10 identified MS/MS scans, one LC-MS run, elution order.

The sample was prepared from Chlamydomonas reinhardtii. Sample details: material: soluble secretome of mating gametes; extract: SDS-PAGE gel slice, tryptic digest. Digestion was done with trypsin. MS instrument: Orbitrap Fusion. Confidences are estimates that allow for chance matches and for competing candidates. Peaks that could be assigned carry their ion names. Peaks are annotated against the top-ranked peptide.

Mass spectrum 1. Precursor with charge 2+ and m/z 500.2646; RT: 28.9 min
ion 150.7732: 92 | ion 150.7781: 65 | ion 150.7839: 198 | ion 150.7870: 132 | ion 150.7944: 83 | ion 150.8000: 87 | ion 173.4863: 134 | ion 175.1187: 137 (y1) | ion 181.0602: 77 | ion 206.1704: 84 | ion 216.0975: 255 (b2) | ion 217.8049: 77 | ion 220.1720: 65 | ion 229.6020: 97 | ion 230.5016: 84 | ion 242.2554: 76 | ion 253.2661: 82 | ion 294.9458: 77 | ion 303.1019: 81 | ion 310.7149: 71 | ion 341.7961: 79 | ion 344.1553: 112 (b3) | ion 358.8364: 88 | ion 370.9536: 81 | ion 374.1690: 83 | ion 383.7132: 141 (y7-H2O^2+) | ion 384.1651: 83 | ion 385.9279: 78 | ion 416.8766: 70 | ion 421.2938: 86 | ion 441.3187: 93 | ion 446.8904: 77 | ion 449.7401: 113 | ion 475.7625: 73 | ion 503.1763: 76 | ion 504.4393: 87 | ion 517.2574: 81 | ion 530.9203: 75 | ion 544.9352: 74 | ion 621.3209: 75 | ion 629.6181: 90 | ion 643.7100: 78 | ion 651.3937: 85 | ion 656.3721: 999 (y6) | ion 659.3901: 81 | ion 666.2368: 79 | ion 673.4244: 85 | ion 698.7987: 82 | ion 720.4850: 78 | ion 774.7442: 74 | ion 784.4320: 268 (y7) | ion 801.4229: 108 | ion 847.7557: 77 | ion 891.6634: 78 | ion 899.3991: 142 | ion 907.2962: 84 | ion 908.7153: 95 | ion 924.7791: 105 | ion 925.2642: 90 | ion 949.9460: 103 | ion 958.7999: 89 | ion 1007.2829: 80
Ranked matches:
1. SQQPELAAR - 90%
Formula: C41H70N14O15; Explained intensity: 28%; Backbone bonds with an ion: 3 of 8; Taxon: Chlamydomonas reinhardtii

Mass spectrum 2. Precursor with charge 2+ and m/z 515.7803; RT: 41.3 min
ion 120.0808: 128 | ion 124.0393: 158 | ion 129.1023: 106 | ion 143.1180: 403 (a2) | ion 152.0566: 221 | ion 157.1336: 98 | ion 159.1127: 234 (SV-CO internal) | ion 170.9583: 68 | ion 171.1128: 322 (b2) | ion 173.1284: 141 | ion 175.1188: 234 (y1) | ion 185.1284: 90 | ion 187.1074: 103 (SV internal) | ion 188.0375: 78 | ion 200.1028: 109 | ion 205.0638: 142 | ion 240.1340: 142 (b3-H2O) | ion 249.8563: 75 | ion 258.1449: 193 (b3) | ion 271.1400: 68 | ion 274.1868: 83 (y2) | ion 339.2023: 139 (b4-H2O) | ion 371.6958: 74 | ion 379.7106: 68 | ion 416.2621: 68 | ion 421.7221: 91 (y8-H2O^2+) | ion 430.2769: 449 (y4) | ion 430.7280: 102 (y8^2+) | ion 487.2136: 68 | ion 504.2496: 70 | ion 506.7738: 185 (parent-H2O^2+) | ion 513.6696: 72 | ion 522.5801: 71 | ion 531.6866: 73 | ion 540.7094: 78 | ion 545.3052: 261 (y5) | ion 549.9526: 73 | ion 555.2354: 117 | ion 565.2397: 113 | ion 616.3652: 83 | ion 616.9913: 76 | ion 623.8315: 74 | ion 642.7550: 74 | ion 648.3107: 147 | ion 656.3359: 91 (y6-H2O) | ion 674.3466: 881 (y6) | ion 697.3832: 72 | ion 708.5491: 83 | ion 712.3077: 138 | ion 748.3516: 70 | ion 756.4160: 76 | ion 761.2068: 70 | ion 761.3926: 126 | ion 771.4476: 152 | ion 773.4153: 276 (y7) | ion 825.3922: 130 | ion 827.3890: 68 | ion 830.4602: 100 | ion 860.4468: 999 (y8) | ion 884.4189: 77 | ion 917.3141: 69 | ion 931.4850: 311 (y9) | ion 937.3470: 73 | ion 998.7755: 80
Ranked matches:
1. VASVEDGVVR - 99%
Formula: C43H75N13O16; Explained intensity: 56%; Backbone bonds with an ion: 8 of 9; Taxon: Chlamydomonas reinhardtii

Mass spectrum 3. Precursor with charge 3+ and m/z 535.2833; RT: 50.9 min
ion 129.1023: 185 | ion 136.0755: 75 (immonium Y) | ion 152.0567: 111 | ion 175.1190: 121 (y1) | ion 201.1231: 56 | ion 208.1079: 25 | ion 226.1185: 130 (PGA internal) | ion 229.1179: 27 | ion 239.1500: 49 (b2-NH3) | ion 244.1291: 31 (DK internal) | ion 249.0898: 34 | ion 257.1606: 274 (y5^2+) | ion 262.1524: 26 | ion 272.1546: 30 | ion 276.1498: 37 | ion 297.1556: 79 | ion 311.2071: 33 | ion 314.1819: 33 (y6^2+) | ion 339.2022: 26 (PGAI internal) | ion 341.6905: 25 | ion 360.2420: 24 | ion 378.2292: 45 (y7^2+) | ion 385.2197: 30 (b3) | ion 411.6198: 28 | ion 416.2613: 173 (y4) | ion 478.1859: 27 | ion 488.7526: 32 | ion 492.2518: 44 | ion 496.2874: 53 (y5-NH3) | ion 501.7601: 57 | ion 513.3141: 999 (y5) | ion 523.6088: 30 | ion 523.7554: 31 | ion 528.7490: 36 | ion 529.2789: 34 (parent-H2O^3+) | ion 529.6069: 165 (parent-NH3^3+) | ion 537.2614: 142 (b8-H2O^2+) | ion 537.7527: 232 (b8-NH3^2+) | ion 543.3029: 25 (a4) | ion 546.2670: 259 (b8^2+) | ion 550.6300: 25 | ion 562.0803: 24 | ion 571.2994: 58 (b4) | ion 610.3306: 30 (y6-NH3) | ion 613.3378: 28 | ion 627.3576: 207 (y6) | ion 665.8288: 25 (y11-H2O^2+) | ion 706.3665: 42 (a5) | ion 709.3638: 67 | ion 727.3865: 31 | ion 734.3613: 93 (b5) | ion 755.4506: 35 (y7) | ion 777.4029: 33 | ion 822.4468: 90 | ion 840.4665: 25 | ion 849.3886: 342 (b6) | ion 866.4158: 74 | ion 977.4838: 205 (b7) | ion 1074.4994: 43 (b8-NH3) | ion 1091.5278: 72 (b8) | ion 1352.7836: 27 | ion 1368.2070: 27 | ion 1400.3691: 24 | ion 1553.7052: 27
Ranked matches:
1. VREWYDKNPGAIR - 99%
Formula: C72H110N22O20; Explained intensity: 73%; Backbone bonds with an ion: 8 of 12; Taxon: Chlamydomonas reinhardtii

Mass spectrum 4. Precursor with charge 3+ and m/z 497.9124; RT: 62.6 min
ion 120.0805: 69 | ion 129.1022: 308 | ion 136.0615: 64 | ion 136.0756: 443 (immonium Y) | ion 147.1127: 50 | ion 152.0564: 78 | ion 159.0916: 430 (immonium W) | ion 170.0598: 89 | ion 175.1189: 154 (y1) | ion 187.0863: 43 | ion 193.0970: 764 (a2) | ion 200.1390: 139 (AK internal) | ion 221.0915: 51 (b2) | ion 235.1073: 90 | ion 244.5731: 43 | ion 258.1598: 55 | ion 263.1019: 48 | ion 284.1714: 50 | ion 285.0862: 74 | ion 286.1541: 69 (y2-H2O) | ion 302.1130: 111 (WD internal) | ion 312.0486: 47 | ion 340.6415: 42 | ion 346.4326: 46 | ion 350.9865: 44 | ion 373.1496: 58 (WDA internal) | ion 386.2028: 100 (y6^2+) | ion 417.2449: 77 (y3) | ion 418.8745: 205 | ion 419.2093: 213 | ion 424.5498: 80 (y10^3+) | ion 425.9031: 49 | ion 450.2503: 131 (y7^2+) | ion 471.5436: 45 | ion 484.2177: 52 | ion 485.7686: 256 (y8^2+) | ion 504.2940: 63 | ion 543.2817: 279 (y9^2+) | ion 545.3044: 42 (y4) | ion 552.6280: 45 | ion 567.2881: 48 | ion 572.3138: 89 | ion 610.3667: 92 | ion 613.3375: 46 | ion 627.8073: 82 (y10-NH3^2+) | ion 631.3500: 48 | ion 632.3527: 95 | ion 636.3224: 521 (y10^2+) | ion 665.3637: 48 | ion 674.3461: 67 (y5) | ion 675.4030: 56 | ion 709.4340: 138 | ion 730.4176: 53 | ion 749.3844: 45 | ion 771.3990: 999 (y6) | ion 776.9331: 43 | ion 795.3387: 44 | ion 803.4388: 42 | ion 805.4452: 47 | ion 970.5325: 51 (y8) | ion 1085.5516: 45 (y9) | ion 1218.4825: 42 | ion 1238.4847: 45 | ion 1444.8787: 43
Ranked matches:
1. GYWDAKPEQLER - 99%
Formula: C67H98N18O21; Explained intensity: 62%; Backbone bonds with an ion: 9 of 11

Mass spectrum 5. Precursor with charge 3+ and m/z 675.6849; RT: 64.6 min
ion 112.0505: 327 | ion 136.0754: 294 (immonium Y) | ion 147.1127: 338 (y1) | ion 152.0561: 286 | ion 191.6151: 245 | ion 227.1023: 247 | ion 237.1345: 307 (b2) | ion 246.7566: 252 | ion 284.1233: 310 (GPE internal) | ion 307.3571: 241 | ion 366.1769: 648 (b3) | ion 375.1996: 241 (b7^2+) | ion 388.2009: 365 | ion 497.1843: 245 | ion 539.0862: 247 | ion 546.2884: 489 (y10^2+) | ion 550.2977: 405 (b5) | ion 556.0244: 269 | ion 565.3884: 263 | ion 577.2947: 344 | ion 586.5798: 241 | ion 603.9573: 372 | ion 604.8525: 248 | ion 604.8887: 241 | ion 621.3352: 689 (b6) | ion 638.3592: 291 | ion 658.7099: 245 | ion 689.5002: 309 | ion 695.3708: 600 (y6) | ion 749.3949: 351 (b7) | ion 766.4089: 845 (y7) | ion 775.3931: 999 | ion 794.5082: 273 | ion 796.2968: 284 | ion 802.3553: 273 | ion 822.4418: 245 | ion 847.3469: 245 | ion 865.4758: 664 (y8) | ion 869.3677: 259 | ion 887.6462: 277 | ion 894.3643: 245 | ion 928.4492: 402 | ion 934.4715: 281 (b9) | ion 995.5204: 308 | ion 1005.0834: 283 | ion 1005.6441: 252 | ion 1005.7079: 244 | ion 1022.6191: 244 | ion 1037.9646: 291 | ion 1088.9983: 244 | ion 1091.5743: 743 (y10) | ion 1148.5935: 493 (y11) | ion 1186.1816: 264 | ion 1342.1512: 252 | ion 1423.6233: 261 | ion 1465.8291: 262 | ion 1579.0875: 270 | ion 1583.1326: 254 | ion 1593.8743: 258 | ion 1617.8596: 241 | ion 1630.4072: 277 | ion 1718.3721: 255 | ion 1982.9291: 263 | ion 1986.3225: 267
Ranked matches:
1. VHELAAQQGPEVASNYALK - 99%
Formula: C89H141N25O29; Explained intensity: 36%; Backbone bonds with an ion: 11 of 18; Taxon: Chlamydomonas reinhardtii

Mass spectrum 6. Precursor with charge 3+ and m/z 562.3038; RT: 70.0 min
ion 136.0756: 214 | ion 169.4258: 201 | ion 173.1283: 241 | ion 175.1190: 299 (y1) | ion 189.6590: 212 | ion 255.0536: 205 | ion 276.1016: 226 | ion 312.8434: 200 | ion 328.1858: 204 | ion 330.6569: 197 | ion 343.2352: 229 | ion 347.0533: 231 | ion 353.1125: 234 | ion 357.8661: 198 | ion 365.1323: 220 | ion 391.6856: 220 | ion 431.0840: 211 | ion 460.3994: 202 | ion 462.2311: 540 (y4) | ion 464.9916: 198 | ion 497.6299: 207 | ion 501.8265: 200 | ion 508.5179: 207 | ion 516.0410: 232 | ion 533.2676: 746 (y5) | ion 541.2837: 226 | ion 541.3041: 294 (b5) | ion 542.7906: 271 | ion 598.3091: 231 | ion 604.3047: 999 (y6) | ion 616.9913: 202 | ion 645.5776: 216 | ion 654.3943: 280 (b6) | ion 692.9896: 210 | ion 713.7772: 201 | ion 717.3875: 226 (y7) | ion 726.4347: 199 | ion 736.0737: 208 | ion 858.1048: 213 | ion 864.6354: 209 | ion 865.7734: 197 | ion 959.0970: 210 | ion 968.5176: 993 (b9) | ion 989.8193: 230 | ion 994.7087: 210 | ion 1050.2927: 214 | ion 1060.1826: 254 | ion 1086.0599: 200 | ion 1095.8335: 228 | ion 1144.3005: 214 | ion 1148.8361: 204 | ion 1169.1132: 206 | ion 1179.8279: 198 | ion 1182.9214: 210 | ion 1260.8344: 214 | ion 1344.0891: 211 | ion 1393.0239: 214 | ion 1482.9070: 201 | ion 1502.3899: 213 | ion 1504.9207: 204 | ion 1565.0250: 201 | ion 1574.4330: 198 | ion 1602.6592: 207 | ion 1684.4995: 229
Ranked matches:
1. SSLRPLEGQLAAATDR - 90%
Formula: C70H121N23O25; Explained intensity: 27%; Backbone bonds with an ion: 7 of 15; Taxon: Chlamydomonas reinhardtii

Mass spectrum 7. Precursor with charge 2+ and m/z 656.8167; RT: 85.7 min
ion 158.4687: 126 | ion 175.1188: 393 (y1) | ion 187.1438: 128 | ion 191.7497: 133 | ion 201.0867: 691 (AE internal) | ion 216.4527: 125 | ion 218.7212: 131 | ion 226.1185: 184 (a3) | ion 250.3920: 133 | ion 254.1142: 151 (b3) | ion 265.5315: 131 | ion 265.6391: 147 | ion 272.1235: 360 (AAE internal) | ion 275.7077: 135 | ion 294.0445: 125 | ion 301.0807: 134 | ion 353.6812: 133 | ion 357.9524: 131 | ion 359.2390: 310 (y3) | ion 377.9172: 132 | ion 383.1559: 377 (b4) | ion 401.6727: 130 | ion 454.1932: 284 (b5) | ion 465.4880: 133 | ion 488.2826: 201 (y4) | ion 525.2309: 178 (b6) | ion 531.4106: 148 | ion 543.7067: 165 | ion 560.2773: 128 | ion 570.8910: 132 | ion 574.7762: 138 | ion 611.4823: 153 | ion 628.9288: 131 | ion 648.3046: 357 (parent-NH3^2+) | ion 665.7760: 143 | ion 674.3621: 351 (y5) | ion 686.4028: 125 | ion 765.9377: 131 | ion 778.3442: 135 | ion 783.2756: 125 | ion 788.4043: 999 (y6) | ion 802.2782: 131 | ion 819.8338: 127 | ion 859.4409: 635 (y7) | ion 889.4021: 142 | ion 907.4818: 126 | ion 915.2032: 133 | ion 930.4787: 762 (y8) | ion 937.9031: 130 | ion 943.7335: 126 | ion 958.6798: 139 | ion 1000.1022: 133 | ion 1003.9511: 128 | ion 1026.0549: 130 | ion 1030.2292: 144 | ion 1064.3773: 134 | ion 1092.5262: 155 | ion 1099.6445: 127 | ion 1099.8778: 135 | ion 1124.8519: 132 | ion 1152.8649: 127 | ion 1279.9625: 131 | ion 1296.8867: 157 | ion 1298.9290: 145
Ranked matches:
1. [Gln->pyro-Glu]-QAAEAANWEALR - 99%
Formula: C57H85N17O19; Explained intensity: 49%; Backbone bonds with an ion: 8 of 11; Taxon: Chlamydomonas reinhardtii

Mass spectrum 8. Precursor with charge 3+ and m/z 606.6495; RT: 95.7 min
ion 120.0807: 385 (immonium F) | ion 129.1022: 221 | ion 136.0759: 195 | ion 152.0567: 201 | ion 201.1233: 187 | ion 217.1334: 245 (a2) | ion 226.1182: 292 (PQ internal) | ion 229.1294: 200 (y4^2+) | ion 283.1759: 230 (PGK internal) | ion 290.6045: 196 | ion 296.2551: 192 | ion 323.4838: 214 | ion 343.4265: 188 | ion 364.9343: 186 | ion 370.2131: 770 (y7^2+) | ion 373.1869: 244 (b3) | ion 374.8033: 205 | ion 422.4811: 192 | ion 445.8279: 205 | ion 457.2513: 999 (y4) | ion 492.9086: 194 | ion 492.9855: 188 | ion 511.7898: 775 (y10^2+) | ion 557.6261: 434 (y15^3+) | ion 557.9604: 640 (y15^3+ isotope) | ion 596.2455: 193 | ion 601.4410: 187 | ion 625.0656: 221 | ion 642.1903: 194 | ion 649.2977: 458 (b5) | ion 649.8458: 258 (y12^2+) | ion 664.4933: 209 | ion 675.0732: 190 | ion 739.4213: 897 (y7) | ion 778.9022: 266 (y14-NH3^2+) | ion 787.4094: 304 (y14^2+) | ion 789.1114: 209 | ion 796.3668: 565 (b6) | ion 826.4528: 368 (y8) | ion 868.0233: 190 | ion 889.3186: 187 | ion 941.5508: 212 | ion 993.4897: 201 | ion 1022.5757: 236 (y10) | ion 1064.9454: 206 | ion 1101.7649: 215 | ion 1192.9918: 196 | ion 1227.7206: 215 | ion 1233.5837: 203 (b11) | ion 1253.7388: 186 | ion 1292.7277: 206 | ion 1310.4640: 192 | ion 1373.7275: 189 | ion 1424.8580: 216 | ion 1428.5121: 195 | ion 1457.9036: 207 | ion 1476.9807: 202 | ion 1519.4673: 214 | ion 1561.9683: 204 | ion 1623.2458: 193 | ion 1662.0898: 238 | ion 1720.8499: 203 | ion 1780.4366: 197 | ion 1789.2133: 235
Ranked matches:
1. FPQFEFPVSPGKPGQR - 99%
Formula: C86H124N22O22; Explained intensity: 50%; Backbone bonds with an ion: 10 of 15; Taxon: Chlamydomonas reinhardtii

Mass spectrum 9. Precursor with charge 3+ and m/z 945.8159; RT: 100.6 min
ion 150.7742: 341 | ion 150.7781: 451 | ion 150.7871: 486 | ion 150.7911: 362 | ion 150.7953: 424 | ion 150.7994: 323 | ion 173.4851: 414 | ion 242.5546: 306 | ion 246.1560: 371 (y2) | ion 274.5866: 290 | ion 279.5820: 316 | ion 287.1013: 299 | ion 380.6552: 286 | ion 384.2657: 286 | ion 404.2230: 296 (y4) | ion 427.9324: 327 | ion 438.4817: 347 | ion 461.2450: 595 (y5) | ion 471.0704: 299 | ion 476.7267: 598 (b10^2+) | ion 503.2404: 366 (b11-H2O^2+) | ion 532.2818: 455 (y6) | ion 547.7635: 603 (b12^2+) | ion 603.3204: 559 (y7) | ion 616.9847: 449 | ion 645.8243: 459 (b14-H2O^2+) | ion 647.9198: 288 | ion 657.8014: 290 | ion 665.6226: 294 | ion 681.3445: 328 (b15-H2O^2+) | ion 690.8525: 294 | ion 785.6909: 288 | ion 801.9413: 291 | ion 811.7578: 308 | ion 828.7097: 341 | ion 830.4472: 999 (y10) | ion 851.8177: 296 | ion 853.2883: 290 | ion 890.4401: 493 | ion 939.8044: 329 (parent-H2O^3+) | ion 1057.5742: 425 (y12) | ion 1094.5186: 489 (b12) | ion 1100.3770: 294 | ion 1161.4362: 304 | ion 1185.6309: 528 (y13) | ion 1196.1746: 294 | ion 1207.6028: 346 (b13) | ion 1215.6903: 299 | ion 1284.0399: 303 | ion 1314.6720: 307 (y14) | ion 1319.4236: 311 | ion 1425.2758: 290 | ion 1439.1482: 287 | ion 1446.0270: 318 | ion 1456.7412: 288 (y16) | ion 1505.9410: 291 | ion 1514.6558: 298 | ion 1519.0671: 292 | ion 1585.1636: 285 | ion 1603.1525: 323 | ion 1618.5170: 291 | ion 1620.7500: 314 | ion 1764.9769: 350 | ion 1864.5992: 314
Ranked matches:
1. SPRPADAADAAALTAAAEQLNGGLAAGSAAR - 90%
Formula: C117H195N39O43; Explained intensity: 36%; Backbone bonds with an ion: 13 of 30; Taxon: Chlamydomonas reinhardtii

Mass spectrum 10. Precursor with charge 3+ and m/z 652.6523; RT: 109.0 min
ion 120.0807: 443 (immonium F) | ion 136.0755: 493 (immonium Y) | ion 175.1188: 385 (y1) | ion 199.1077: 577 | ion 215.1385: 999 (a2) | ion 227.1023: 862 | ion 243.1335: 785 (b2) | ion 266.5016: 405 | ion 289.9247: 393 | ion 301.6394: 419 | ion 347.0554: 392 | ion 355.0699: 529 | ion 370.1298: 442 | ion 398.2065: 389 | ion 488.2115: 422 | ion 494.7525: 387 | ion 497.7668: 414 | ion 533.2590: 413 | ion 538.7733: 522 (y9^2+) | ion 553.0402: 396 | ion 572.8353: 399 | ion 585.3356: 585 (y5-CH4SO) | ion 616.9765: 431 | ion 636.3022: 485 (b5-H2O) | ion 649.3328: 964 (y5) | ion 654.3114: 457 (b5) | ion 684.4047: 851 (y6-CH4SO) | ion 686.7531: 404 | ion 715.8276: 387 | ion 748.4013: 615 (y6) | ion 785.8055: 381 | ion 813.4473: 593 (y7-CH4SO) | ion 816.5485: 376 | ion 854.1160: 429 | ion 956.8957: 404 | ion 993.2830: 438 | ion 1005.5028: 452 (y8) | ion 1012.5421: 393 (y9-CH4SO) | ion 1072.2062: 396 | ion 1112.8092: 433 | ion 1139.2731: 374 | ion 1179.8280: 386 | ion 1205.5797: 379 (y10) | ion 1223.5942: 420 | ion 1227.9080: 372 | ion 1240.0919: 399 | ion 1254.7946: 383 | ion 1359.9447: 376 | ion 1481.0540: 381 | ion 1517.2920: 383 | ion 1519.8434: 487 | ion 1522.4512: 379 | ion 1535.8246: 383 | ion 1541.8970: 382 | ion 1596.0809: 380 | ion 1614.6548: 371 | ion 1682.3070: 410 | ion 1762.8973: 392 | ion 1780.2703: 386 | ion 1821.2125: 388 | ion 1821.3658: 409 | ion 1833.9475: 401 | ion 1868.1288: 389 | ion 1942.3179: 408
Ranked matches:
1. IEYTFPEAQEVM[Oxidation]DLVR - 99%
Formula: C87H134N20O29S; Explained intensity: 32%; Backbone bonds with an ion: 8 of 15